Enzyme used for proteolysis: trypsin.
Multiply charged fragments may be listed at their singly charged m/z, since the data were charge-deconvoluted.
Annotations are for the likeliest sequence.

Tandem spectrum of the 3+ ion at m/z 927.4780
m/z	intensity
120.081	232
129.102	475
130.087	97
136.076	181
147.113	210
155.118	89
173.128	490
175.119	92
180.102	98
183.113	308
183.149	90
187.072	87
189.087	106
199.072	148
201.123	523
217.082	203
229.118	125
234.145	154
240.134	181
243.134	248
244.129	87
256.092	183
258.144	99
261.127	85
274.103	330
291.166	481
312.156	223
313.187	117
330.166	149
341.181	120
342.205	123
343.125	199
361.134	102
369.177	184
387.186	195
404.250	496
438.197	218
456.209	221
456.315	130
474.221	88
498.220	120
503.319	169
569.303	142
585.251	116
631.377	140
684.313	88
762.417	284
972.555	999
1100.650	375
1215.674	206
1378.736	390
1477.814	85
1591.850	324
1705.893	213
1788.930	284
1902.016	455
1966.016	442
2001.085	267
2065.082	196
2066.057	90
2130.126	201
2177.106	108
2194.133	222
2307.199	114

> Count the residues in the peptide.
It has 26 residues.

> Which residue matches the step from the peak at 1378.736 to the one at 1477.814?
The match is valine (V): gap 99.078, residue mass 99.068.

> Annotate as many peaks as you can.
147.11 -> y1 | 234.15 -> y2 | 291.17 -> y3 | 404.25 -> y4 | 503.32 -> y5 | 631.38 -> y6 | 762.42 -> y7 | 972.56 -> y9 | 1100.65 -> y10 | 1215.67 -> y11 | 1378.74 -> y12 | 1477.81 -> y13 | 1591.85 -> y15 | 1705.89 -> y16 | 1966.02 -> y18 | 2065.08 -> y19 | 2194.13 -> y20 | 2307.20 -> y21 | 201.12 -> b2 | 330.17 -> b3 | 387.19 -> b4 | 474.22 -> b5 | 129.10 -> y1-18 | 130.09 -> y1-17 | 1788.93 -> y17-64 | 1902.02 -> y18-64 | 2001.09 -> y19-64 | 2130.13 -> y20-64 | 2177.11 -> y20-17 | 183.11 -> b2-18 | 312.16 -> b3-18 | 369.18 -> b4-18 | 456.21 -> b5-18 | 173.13 -> a2 | 187.07 -> internal EG | 189.09 -> internal SE-28 | 199.07 -> internal SE-18 | 217.08 -> internal SE | 229.12 -> internal EV | 240.13 -> internal GSL-18 | 243.13 -> internal LE | 244.13 -> internal DK | 256.09 -> internal SEG-18 | 258.14 -> internal GSL | 261.13 -> internal IM(ox) | 274.10 -> internal SEG | 341.18 -> internal DKP | 361.13 -> internal SEGS | 136.08 -> imm Y

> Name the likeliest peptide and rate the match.
#1 LSEGSLEVIM(ox)NGGVYDKPIMQVLGSK [99%]

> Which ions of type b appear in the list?
b2, b3, b4 and b5.

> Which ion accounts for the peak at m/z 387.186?
The ion observed at m/z 387.186 is b4. It represents the first 4 residues (LSEG), charge 1+.